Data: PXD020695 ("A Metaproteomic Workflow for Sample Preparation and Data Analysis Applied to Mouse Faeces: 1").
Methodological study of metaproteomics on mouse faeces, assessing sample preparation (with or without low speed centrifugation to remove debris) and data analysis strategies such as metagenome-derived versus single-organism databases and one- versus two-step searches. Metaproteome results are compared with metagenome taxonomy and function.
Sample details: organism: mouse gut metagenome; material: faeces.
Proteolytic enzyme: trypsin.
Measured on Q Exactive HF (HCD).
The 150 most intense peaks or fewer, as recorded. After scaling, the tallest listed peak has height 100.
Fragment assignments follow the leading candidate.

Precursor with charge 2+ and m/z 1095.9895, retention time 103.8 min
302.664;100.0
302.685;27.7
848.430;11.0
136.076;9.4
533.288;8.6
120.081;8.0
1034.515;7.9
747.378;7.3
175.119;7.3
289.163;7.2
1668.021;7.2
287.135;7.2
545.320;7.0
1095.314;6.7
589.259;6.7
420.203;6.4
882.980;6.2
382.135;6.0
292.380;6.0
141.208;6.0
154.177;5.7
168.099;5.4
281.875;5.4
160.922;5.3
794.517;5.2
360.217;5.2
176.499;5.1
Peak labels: 136.08 imm(Y), 175.12 y1, 287.14 internal-ASGA, 289.16 y2, 420.20 y3, 533.29 y4, 747.38 y6, 848.43 y7, 1034.52 y8
Proposed sequence: IASGASDYDYNWTDVLMNR
Match probability: 90%
Mods: none | Formula: C95H139N25O33S | Precursor mass error: -2.0 ppm | Cleavages seen: 7 of 18 | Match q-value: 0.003